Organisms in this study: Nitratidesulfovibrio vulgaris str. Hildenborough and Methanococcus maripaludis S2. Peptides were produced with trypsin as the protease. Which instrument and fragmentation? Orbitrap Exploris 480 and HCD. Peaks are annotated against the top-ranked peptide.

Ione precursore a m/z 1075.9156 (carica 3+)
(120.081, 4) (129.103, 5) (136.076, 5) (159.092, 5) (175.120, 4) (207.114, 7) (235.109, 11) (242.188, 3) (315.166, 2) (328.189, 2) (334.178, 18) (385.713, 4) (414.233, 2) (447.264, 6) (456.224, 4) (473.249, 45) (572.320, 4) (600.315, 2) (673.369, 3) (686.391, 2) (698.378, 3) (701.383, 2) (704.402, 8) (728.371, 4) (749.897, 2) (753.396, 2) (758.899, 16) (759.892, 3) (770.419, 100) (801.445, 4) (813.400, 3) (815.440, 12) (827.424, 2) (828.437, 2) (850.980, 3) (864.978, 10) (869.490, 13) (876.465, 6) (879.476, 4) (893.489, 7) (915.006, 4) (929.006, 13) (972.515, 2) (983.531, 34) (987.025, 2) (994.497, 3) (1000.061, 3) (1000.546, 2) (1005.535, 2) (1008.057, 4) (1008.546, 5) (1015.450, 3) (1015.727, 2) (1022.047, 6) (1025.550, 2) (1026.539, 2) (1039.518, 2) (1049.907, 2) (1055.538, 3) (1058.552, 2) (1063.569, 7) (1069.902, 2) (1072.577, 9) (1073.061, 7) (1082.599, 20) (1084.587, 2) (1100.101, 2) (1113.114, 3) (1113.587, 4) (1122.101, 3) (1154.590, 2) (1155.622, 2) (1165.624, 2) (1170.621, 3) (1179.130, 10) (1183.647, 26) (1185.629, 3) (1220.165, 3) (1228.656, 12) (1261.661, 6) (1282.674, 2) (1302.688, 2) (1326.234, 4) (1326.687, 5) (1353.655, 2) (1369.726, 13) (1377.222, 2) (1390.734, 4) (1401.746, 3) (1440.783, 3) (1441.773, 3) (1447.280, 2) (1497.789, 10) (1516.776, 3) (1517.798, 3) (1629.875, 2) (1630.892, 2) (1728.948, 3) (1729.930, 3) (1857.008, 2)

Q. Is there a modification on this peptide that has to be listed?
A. None to report.

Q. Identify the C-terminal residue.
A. It is arginine (R).

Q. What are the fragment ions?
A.
- 175.120: y1
- 473.249: y4
- 572.320: y5
- 673.369: y6
- 770.419: y7
- 385.713: y7++
- 869.490: y8
- 983.531: y9
- 1082.599: y10
- 1183.647: y11
- 1369.726: y12
- 1440.783: y13
- 1497.789: y14
- 1155.622: y21++
- 1261.661: y23++
- 235.109: b2
- 334.178: b3
- 447.264: b4
- 704.402: b6
- 801.445: b7
- 1072.577: b9
- 1302.688: b11
- 1401.746: b12
- 701.383: b12++
- 1516.776: b13
- 758.899: b13++
- 1629.875: b14
- 815.440: b14++
- 1728.948: b15
- 864.978: b15++
- 893.489: b16++
- 1857.008: b17
- 929.006: b17++
- 1022.047: b18++
- 1122.101: b20++
- 1179.130: b21++
- 1228.656: b22++
- 456.224: y4-NH3
- 753.396: y7-NH3
- 1165.624: y11-H2O
- 686.391: b6-H2O
- 1185.629: b10-H2O
- 749.897: b13-H2O++
- 1063.569: b19-H2O++
- 1113.114: b20-H2O++
- 1113.587: b20-NH3++
- 1170.621: b21-NH3++
- 1220.165: b22-NH3++
- 1517.798: b28-NH3++
- 207.114: a2
- 1069.902: prec-H2O+++
- 242.188: internal LK
- 315.166: internal TVN
- 328.189: internal VDL
- 120.081: F immonium
- 159.092: W immonium
- 1630.892: b14 isotope

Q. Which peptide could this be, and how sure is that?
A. {"SFVLKEPDRMVVDLVGAWTVNVPTVPSNR": "very high, 99%"}